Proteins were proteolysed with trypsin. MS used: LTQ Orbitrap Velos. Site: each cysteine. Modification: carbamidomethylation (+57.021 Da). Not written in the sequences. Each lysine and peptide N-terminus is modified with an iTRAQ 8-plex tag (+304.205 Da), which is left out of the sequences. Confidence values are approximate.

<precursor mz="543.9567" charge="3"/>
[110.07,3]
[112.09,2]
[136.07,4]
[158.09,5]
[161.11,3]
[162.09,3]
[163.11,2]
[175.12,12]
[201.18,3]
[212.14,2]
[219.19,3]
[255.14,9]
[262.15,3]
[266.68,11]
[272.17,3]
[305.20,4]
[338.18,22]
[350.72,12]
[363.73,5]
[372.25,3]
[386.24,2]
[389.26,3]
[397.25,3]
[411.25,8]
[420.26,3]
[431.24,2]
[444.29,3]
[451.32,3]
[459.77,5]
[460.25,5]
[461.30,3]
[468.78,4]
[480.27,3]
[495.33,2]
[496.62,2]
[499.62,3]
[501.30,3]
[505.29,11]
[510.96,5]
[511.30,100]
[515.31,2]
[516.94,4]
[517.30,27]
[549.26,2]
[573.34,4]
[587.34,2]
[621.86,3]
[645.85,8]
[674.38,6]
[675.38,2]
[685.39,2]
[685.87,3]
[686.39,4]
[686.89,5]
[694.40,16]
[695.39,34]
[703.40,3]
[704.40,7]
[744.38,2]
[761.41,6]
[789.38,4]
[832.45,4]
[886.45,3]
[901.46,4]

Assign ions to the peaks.
175.12  y1 +R
272.17  y2 +P
460.25  y4 +TS
573.34  y5 +L
674.38  y6 +T
761.41  y7 +S
832.45  y8 +A
266.68  b2++ +AR
158.09  y1-NH3
255.14  y2-NH3
744.38  y7-NH3
901.46  y9-H3PO4
515.31  b2-NH3
350.72  b4-H3PO4++
386.24  b5-H3PO4++
480.27  b7-H3PO4++
587.34  b9-H3PO4++
511.30  parent-H3PO4+++
112.09  imm. R-NH3

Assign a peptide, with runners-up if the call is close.
1) ARVS[+79.9663]ASTLTSPR	99%

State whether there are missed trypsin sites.
Missed cleavages: 1; C-terminal to R2.

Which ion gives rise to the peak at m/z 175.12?
The peak at m/z 175.12 comes from y1, that is, the last residue (R), charge 1+.

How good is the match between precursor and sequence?
The calculated m/z equals 543.9591; accordingly, the error equals -4.4 ppm.